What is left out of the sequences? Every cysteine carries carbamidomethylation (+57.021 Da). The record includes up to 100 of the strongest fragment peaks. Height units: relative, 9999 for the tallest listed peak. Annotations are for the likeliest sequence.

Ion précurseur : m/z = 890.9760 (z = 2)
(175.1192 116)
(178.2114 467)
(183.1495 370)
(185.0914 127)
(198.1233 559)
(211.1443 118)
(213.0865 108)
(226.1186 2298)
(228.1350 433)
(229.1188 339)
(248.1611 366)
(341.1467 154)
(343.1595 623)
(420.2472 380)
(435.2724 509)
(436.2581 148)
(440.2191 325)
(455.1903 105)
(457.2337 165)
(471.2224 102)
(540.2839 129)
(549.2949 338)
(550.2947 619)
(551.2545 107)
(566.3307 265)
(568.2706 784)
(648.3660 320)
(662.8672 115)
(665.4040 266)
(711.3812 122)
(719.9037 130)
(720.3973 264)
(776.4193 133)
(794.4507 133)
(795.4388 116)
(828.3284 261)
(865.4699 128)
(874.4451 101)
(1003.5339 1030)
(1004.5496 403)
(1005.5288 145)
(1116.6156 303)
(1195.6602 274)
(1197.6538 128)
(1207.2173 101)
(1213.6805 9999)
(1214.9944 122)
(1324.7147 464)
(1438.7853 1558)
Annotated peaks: 248.16 = y2 +TK, 420.25 = y4 +AT, 549.29 = y5 +E, 648.37 = y6 +V, 776.42 = y7 +Q, 1003.53 = y9 +IN, 1116.62 = y10 +I, 1213.68 = y11 +P, 1438.79 = y13 +PQ, 719.90 = y13²⁺, 228.14 = b3 +GGI, 343.16 = b4 +D, 440.22 = b5 +P, 568.27 = b6 +Q, 1005.53 = b10, 550.29 = y10-NH3²⁺, 1195.66 = y11-H2O, 1324.71 = y12-NH3, 662.87 = y12-NH3²⁺, 711.38 = y13-NH3²⁺, 551.25 = b6-NH3, 183.15 = internal PI-CO, 185.09 = internal DP-CO, 198.12 = internal PQ-CO, 211.14 = internal PI, 213.09 = internal DP, 226.12 = internal PQ, 229.12 = internal ID, 341.15 = internal DPQ, 436.26 = internal PQPI, 471.22 = internal NQVE, 566.33 = internal PIINQ, 665.40 = internal PIINQV
Interpretation: GGIDPQPIINQVEATTK (99%)
Calculated mass: 1779.9367 Da | Precursor error: +0.4 ppm | Bonds covered: 11 of 16 | Measured neutral mass: 1779.937 Da | Order taken from the database: G1-I3, I9-N10, A14-T15, T16-K17

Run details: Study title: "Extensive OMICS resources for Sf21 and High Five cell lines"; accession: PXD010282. Species in the dataset: Spodoptera frugiperda and Trichoplusia ni. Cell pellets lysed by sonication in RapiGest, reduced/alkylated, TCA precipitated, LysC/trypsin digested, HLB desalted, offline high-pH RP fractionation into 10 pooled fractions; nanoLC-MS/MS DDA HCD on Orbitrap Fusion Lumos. The proteins underwent trypsin digestion. Fragment peaks have been charge-reduced to 1+ wherever their charge could be determined.